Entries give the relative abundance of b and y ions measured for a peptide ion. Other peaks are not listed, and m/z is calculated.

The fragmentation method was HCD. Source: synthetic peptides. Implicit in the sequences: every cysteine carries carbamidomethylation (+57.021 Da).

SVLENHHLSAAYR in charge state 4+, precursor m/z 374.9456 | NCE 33
175.119 [100] "y1"
187.108 [21] "b2"
338.182 [33] "y2"
409.219 [64] "y3"
477.749 [16] "y8++"
480.257 [43] "y4"
534.770 [5] "y9++"
567.289 [77] "y5"
599.292 [12] "y10++"
655.834 [6] "y11++"
680.373 [59] "y6"
817.432 [43] "y7"

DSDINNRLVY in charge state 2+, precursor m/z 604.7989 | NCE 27
182.081 [85] "y1"
203.066 [18] "b2"
281.150 [19] "y2"
318.093 [58] "b3"
408.186 [37] "b7++"
431.177 [9] "b4"
464.728 [14] "b8++"
550.335 [5] "y4"
664.378 [23] "y5"
778.421 [100] "y6"
815.364 [49] "b7"
891.505 [25] "y7"
928.448 [88] "b8"
1006.532 [30] "y8"
1027.517 [74] "b9"

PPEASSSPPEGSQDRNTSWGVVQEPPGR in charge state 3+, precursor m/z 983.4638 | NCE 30
175.119 [7] "y1"
195.113 [13] "b2"
232.140 [1] "y2"
324.155 [24] "b3"
329.193 [2] "y3"
395.193 [14] "b4"
426.246 [100] "y4"
482.225 [12] "b5"
555.289 [4] "y5"
569.257 [6] "b6"
656.289 [15] "b7"
683.347 [6] "y6"
753.341 [1] "b8"
761.842 [2] "b15++"
782.416 [9] "y7"
791.908 [26] "y14++"
818.864 [1] "b16++"
849.421 [2] "y15++"
869.387 [1] "b17++"
881.484 [2] "y8"
938.505 [9] "y9"
956.967 [2] "y17++"
979.437 [4] "b10"
985.477 [25] "y18++"
1034.454 [1] "b20++"
1036.458 [1] "b11"
1049.999 [4] "y19++"
1083.988 [3] "b21++"
1098.525 [20] "y20++"
1123.490 [1] "b12"
1124.585 [5] "y10"
1133.522 [2] "b22++"
1147.051 [81] "y21++"
1190.568 [23] "y22++"
1197.552 [2] "b23++"
1211.617 [4] "y11"
1234.083 [21] "y23++"
1262.073 [6] "b24++"
1277.599 [21] "y24++"
1312.664 [3] "y12"
1313.118 [23] "y25++"
1366.576 [3] "b14"
1377.639 [13] "y26++"
1387.636 [1] "b27++"
1426.166 [16] "y27++"
1582.808 [1] "y14"

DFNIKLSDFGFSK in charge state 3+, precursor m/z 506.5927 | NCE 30
147.113 [23] "y1"
234.145 [43] "y2"
263.103 [36] "b2"
293.155 [8] "y5++"
377.146 [25] "b3"
381.213 [20] "y3"
438.235 [70] "y4"
490.230 [8] "b4"
514.774 [76] "y9++"
571.316 [33] "y10++"
585.303 [65] "y5"
618.325 [12] "b5"
628.338 [100] "y11++"
700.330 [27] "y6"
701.872 [7] "y12++"
731.409 [10] "b6"
787.362 [65] "y7"
818.441 [8] "b7"
900.446 [91] "y8"
933.468 [10] "b8"
1028.541 [40] "y9"

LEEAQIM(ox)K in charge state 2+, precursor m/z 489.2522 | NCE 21
147.113 [11] "y1"
243.134 [80] "b2"
294.148 [7] "y2"
368.189 [5] "y6++"
372.177 [12] "b3"
407.232 [9] "y3"
432.710 [6] "y7++"
443.214 [4] "b4"
535.291 [8] "y4"
571.272 [7] "b5"
606.328 [23] "y5"
684.356 [3] "b6"
735.371 [100] "y6"
831.392 [6] "b7"
864.413 [23] "y7"

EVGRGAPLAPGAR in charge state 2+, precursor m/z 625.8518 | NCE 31
175.119 [41] "y1"
341.206 [7] "y7++"
400.230 [33] "y4"
442.241 [19] "b4"
471.267 [12] "y5"
474.767 [5] "b10++"
503.277 [5] "b11++"
511.796 [9] "y11++"
561.331 [100] "y12++"
570.299 [12] "b6"
681.404 [57] "y7"
752.441 [9] "y8"
780.436 [12] "b8"
809.463 [50] "y9"
851.473 [72] "b9"
1005.548 [28] "b11"
1076.585 [22] "b12"

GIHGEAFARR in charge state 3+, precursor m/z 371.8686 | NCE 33
166.114 [1] "y2++"
171.113 [2] "b2"
175.119 [22] "y1"
201.632 [1] "y3++"
275.166 [2] "y4++"
308.172 [3] "b3"
310.685 [20] "y5++"
331.220 [1] "y2"
365.193 [1] "b4"
375.206 [6] "y6++"
402.257 [3] "y3"
403.717 [100] "y7++"
472.246 [38] "y8++"
494.236 [1] "b5"
549.326 [2] "y4"
565.273 [1] "b6"
620.363 [3] "y5"
749.405 [1] "y6"
806.427 [3] "y7"

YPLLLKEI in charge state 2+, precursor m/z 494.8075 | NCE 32
132.102 [17] "y1"
261.123 [31] "b2"
374.207 [13] "b3"
389.239 [50] "y3"
413.276 [100] "y7++"
429.260 [3] "b7++"
487.292 [10] "b4"
502.324 [38] "y4"
600.376 [7] "b5"
615.408 [50] "y5"
728.492 [49] "y6"
825.544 [23] "y7"
857.513 [6] "b7"

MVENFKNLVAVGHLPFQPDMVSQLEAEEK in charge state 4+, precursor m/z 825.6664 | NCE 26
147.113 [5] "y1"
231.116 [3] "b2"
276.155 [5] "y2"
405.198 [5] "y3"
467.230 [5] "y8++"
476.235 [6] "y4"
605.278 [20] "y5"
688.324 [48] "y12++"
718.362 [26] "y6"
720.377 [7] "b13++"
749.365 [6] "b6"
776.919 [18] "b14++"
846.420 [17] "y7"
898.979 [37] "b16++"
933.452 [85] "y8"
963.009 [100] "b17++"
976.492 [7] "b8"
1032.521 [23] "y9"
1069.049 [55] "b19++"
1134.569 [37] "b20++"
1163.561 [7] "y10"
1184.103 [6] "b21++"
1375.641 [22] "y12"

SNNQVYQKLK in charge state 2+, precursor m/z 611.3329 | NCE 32
147.113 [40] "y1"
202.082 [62] "b2"
260.197 [36] "y2"
316.125 [21] "b3"
388.292 [32] "y3"
389.745 [1] "y6++"
444.184 [30] "b4"
453.774 [4] "y7++"
481.738 [1] "b8++"
510.795 [36] "y8++"
516.350 [21] "y4"
543.252 [18] "b5"
567.817 [11] "y9++"
679.414 [100] "y5"
706.315 [5] "b6"
778.482 [72] "y6"
834.374 [4] "b7"
906.541 [25] "y7"
962.469 [3] "b8"
1020.584 [33] "y8"
1075.553 [12] "b9"